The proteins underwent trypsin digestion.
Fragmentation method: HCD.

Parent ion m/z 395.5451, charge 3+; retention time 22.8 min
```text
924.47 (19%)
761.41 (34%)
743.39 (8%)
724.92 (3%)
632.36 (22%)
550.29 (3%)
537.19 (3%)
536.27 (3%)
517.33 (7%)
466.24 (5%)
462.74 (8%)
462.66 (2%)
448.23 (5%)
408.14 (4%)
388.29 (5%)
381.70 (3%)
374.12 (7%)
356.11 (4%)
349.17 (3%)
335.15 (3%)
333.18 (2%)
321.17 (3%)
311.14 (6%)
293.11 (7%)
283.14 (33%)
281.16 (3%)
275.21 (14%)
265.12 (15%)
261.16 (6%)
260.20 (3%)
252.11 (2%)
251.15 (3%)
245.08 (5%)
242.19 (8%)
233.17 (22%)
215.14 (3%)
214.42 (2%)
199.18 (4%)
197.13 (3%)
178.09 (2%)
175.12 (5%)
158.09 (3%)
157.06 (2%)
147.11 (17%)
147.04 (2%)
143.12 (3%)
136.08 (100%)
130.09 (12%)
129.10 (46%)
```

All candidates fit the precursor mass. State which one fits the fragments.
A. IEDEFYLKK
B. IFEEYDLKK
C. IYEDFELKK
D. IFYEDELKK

Selected: D, IFYEDELKK.

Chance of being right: 0.99
Fragment assignments:
129.10	y1-H2O
130.09	y1-NH3
136.08	immonium Y
147.11	y1
233.17	a2
242.19	internal-LK
245.08	internal-ED
261.16	b2
265.12	internal-YE-CO
275.21	y2
283.14	internal-FY-CO
293.11	internal-YE
311.14	internal-FY
356.11	internal-EDE-H2O
374.12	internal-EDE
388.29	y3
408.14	internal-YED
462.74	y7 2+
517.33	y4
536.27	y8 2+
537.19	internal-YEDE
632.36	y5
743.39	y6-H2O
761.41	y6
924.47	y7